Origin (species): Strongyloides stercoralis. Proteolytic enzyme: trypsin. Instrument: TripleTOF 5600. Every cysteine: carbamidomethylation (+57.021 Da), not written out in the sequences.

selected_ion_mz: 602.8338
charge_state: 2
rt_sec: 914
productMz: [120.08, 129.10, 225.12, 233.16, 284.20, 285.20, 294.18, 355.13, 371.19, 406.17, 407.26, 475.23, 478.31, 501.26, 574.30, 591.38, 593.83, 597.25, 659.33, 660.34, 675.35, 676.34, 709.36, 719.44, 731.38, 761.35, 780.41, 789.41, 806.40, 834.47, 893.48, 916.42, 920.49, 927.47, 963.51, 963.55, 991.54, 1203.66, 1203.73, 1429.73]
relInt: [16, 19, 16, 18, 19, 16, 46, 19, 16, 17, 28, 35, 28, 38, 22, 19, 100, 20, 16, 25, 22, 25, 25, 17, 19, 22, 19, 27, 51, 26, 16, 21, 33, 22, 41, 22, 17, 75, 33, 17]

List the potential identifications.
QLEDQLAIFK
ID confidence: confident

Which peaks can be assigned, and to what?
129.10	y1-H2O
225.12	b2-NH3
294.18	y2
371.19	b3
407.26	y3
591.38	y5
593.83	precursor-H2O++
597.25	b5-NH3
709.36	b6-H2O
719.44	y6
834.47	y7
963.51	y8

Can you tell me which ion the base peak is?
The signal at m/z 593.83 is annotated precursor-H2O++: the whole peptide after loss of water.